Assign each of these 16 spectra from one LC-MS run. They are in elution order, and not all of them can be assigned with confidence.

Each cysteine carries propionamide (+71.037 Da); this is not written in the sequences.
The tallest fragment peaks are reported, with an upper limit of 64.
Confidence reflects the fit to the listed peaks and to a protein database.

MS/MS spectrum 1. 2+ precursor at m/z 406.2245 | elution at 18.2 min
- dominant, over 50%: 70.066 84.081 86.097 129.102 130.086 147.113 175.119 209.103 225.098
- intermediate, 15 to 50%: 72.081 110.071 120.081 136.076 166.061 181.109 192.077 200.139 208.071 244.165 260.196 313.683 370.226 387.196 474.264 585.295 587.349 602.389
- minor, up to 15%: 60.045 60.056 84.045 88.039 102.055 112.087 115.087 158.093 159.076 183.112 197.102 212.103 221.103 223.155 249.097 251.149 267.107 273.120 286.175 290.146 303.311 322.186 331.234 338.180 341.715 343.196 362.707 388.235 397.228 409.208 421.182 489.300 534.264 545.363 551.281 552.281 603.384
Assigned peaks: 175.119: y1 +R, 290.146: y2 +D, 474.264: y4 +AL, 587.349: y5 +I, 362.707: y6(2+) +H, 225.098: b2 +SH, 338.180: b3 +I, 158.093: y1-17, 273.120: y2-17, 60.045: a1, 197.102: a2, 86.097: immonium L/I, 88.039: immonium D, 110.071: immonium H, 112.087: immonium R-17
Candidate: SHIALDR
Probability: 99%
Modified residues: none; Bond coverage: 5 of 6
Probable co-eluting peptide: AHLGTALK (2+), giving 147.113: y1, 209.103: b2, 260.196: y2, 322.186: b3, 331.234: y3, 489.300: y5, 602.389: y6

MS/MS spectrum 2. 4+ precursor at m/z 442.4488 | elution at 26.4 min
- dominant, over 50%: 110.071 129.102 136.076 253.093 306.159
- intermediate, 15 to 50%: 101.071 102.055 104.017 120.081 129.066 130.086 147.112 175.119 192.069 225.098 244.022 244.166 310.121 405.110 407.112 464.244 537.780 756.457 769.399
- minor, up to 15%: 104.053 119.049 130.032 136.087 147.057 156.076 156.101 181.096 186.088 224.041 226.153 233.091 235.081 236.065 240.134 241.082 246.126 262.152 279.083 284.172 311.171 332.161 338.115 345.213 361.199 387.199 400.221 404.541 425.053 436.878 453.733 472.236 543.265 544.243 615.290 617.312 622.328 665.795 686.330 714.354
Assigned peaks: 147.112: y1 +K, 284.172: y2 +H, 615.290: y5 +AEM, 686.330: y6 +A, 472.236: y8(2+) +EK, 665.795: y11(2+) +EEE, 338.115: b2 +YC, 129.102: y1-18, 130.086: y1-17, 310.121: a2, 102.055: immonium E, 104.053: immonium M, 110.071: immonium H, 136.076: immonium Y
Candidate: YCVEEEEKAAEMHK
Probability: 99%
Modified residues: only the fixed ones; Bond coverage: 7 of 13

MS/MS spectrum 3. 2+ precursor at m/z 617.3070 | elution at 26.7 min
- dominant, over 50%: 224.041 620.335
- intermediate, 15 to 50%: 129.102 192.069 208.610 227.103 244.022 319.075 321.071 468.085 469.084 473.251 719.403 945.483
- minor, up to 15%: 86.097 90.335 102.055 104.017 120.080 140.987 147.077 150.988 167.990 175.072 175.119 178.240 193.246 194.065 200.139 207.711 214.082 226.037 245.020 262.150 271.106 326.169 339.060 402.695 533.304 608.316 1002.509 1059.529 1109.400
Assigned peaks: 175.119: y1 +R, 262.150: y2 +S, 533.304: y5 +ALS, 620.335: y6 +S, 719.403: y7 +V, 945.483: y9 +PE, 473.251: y9(2+), 1002.509: y10 +G, 1059.529: y11 +G, 175.072: b2 +SS, 214.082: b3-18, 271.106: b4-18, 147.077: a2, 326.169: internal-PEV, 86.097: immonium L/I, 102.055: immonium E
Candidate: SSGGPEVSALSSR
Probability: 99%
Modified residues: none; Bond coverage: 8 of 12

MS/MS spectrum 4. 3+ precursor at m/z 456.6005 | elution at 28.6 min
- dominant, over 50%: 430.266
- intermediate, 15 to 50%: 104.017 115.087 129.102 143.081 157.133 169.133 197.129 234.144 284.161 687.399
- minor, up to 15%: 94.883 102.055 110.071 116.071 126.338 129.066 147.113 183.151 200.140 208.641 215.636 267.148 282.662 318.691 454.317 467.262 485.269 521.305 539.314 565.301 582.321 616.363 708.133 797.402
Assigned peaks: 147.113: y1 +K, 234.144: y2 +S, 430.266: y4 +PV, 215.636: y4(2+), 616.363: y6 +SV, 687.399: y7 +A, 485.269: b4, 582.321: b5 +P, 129.102: y1-18, 467.262: b4-18, 565.301: b5-17, 282.662: b5-18(2+), 169.133: internal-PV-28, 197.129: internal-PV, 284.161: internal-SVP
Candidate: QKIDPVASVPVSK
Probability: 99%
Modified residues: none; Bond coverage: 7 of 12

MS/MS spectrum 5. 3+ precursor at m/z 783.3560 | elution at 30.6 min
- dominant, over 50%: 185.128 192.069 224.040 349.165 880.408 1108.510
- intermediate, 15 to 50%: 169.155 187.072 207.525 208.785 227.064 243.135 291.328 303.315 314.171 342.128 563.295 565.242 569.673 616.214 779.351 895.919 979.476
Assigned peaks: 563.295: y4, 880.408: y7 +TSE, 979.476: y8 +V, 1108.510: y9 +E, 895.919: y16(2+), 185.128: b2 +AI, 314.171: b3 +E, 342.128: internal-PDE
Candidate: AIEDEGGNPDEIEVTSECNKK
Probability: 90%
Modified residues: only the fixed ones; Bond coverage: 7 of 20

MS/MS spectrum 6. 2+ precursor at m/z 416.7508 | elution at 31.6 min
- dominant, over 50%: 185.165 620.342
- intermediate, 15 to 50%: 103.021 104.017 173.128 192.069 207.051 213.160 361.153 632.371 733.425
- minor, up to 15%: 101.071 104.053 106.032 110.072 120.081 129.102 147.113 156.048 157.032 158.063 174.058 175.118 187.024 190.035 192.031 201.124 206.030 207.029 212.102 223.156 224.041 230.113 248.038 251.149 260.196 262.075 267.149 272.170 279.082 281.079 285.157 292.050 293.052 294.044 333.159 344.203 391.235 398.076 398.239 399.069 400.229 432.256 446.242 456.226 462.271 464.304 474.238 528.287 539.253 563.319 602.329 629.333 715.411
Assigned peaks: 147.113: y1 +K, 260.196: y2 +I, 391.235: y3 +M, 462.271: y4 +A, 563.319: y5 +T, 620.342: y6 +G, 733.425: y7 +I, 213.160: b2 +VI, 129.102: y1-18, 602.329: y6-18, 715.411: y7-18, 185.165: a2, 212.102: internal-GTA-18, 230.113: internal-GTA, 361.153: internal-GTAM, 104.053: immonium M
Candidate: VIGTAMIK
Probability: 99%
Modified residues: none; Bond coverage: 7 of 7

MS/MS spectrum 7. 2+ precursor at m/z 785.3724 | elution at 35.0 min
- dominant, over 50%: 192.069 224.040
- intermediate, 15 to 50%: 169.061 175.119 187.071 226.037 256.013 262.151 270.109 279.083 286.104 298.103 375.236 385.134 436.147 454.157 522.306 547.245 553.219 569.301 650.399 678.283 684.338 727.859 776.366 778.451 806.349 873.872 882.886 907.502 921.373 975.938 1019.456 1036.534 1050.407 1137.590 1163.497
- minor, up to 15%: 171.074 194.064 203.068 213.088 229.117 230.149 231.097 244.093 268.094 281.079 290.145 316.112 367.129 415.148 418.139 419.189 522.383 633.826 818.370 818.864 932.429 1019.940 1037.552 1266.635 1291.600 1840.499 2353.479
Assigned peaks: 175.119: y1 +R, 262.151: y2 +S, 375.236: y3 +L, 522.306: y4 +F, 650.399: y5 +K, 778.451: y6 +Q, 907.502: y7 +E, 1036.534: y8 +E, 1137.590: y9 +T, 569.301: y9(2+), 1266.635: y10 +E, 633.826: y10(2+), 684.338: y11(2+) +T, 727.859: y12(2+) +S, 203.068: b2 +DS, 286.104: b3-18, 415.148: b4-18, 776.366: precursor-18(2+)
Candidate: DSTETEEQKFLSR
Probability: 99%
Modified residues: none; Bond coverage: 12 of 12
Probable co-eluting peptide: EGESSVENETKLEDQMQEDR (3+), giving 187.071: b2, 290.145: y2, 316.112: b3, 419.189: y3, 547.245: y4, 806.349: y6, 921.373: y7, 1163.497: y9, 1291.600: y10

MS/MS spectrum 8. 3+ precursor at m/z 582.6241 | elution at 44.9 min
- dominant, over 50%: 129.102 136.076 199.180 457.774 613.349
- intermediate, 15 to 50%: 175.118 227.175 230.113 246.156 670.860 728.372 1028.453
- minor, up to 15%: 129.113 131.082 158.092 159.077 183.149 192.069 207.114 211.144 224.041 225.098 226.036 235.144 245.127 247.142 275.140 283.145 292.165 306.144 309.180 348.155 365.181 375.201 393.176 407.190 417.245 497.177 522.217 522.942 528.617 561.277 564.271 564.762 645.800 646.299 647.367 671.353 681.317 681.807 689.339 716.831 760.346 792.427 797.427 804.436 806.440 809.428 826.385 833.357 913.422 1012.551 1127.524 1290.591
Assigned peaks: 175.118: y1 +R, 246.156: y2 +A, 1290.591: y12, 645.800: y12(2+), 681.317: y13(2+) +A, 716.831: y14(2+) +A, 129.102: b2(2+) +KK, 158.092: y1-17, 129.113: immonium R, 646.299: y12(2+)+i
Candidate: KKGAAWEEPSSGNGTAR
Probability: 90%
Modified residues: none; Bond coverage: 6 of 16

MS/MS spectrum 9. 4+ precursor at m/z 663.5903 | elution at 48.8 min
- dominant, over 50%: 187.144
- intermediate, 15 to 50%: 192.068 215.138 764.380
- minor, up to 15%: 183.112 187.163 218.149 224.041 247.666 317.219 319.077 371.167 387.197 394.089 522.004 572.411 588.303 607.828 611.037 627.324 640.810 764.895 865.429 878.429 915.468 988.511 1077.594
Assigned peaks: 218.149: y2 +AK, 317.219: y3 +V, 1077.594: y10, 607.828: y11(2+) +H, 764.380: y14(2+) +PSE, 865.429: y16(2+) +TT, 988.511: y18(2+) +FV, 215.138: b2 +TI, 187.144: a2
Candidate: TIMSDKFVTTPSEHFVEGQTVVAK
Probability: 90%
Modified residues: none; Bond coverage: 8 of 23

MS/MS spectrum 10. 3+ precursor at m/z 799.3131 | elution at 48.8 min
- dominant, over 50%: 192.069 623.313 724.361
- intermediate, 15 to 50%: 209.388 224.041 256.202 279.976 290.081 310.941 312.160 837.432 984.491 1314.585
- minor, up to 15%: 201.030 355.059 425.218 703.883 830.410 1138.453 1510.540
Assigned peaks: 425.218: y3 +YSR, 623.313: y5 +PT, 312.160: y5(2+), 724.361: y6 +T, 290.081: b2 +CD
Candidate: CDDYDGDHDCMFLTPTYSR
Probability: 90%
Modified residues: only the fixed ones; Bond coverage: 4 of 18

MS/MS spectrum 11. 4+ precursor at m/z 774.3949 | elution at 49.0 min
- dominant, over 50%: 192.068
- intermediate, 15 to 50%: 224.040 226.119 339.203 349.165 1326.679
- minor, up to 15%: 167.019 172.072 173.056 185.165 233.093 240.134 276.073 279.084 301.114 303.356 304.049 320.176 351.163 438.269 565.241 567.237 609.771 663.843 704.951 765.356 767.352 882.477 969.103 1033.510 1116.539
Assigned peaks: 1116.539: y10, 1326.679: y12 +PI, 663.843: y12(2+), 882.477: y16(2+), 609.771: b10(2+), 240.134: b2-17, 339.203: b3-17, 565.241: b9-18(2+)
Candidate: QKVTEECEEAIPQLVPIGETPDKENVK
Probability: 60%

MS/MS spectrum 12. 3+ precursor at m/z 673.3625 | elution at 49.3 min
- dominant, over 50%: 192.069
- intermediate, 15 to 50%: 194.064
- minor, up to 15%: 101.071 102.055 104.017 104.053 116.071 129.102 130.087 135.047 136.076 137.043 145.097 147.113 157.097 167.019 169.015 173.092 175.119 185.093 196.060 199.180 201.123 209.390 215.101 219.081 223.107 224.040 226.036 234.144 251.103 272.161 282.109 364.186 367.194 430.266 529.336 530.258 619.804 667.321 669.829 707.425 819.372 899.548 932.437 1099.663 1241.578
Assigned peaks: 147.113: y1 +K, 234.144: y2 +S, 430.266: y4 +PV, 529.336: y5 +V, 899.548: y8 +LEK, 1099.663: y10 +TV, 707.425: y14(2+), 173.092: b2 +TA, 272.161: b3 +V, 129.102: y1-18, 130.087: y1-17, 145.097: a2, 102.055: immonium E, 104.053: immonium M
Candidate: TAVDMSGGTVTVLEKVPVSK
Probability: 90%
Modified residues: none; Bond coverage: 9 of 19

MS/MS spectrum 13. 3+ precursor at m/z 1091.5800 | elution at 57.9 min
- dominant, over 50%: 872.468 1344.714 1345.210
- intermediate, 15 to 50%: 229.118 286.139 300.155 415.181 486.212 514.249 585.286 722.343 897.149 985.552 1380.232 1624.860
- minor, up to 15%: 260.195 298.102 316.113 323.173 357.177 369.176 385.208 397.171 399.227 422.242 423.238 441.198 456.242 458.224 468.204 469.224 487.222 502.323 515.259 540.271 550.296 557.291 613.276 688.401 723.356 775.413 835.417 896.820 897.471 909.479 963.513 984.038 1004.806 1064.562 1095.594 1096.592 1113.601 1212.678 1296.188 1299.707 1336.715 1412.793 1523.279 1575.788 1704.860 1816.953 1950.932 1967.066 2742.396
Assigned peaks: 260.195: y2 +LK, 502.323: y4 +LE, 775.413: y7 +SAD, 872.468: y8 +P, 985.552: y9 +L, 1113.601: y10 +Q, 1212.678: y11 +V, 1299.707: y12 +S, 1412.793: y13 +L, 1624.860: y15 +PD, 984.038: y18(2+) +LKT, 1296.188: y24(2+), 1344.714: y25(2+) +P, 1380.232: y26(2+) +A, 229.118: b2 +VE, 300.155: b3 +A, 415.181: b4 +D, 514.249: b5 +V, 585.286: b6 +A, 1095.594: y10-18, 1096.592: y10-17, 397.171: b4-18, 557.291: a6, 286.139: internal-ADV, 298.102: internal-EAD-18, 316.113: internal-EAD, 357.177: internal-ADVA, 550.296: internal-PPQVQ, 613.276: internal-PSADLE, 1345.210: y25(2+)+i
Candidate: VEADVAPPQVQGDLKTPDLSVQLPSADLELK
Probability: 99%
Modified residues: none; Bond coverage: 17 of 30

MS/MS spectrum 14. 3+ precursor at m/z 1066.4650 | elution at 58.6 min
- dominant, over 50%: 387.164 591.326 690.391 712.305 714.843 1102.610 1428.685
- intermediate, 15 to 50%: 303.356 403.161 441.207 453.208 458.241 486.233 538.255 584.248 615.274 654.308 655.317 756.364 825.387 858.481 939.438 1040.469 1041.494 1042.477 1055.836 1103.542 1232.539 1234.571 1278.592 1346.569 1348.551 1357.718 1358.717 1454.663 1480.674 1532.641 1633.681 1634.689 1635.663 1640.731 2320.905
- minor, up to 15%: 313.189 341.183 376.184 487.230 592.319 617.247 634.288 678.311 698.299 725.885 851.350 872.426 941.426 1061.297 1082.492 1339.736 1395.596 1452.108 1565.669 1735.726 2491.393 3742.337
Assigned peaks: 453.208: y3 +YDR, 584.248: y4 +M, 712.305: y5 +Q, 825.387: y6 +I, 939.438: y7 +N, 1346.569: y10 +DEY, 1532.641: y11 +W, 1633.681: y12 +T, 387.164: b3 +[Gln->pyro-Glu]-QQF, 486.233: b4 +V, 615.274: b5 +E, 458.241: a4, 376.184: internal-FVE, 403.161: internal-TWD, 487.230: internal-NIQM, 1634.689: y12+i
Candidate: [Gln->pyro-Glu]-QQFVEYDKNSDGAVTWDEYNIQMYDR
Probability: 90%
Modified residues: cyclisation to pyroglutamate on the N-terminus; Bond coverage: 11 of 25

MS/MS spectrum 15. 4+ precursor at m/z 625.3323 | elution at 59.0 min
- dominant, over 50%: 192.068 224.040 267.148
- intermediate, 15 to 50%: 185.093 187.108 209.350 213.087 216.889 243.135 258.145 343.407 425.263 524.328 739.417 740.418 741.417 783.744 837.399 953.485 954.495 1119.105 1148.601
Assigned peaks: 425.263: y3 +IHR, 524.328: y4 +V, 1148.601: y10, 837.399: y14(2+), 187.108: b2 +SV, 258.145: b3 +A
Candidate: SVAVLELICDVHNPGQDLVIHR
Probability: 90%
Modified residues: only the fixed ones; Bond coverage: 6 of 21

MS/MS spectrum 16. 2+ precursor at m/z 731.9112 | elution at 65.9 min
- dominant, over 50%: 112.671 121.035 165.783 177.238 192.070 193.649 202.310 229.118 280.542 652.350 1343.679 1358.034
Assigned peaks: 652.350: y6, 229.118: b2 +DL
Candidate: DLLGWLLSHGVPR
Probability: 60%

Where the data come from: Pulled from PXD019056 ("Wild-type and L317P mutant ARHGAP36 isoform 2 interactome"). Species sampled: Mus musculus. Sample conditions: strain: NIH-3T3; material: fibroblast cells; treatment: retroviral transduction of ARHGAP36-LAP; time: 24 hours after transduction; medium: DMEM with 10% calf serum; extract: LAP tandem affinity purification (anti-GFP and S-protein beads), on-bead digest. Proteins were cut into peptides with trypsin.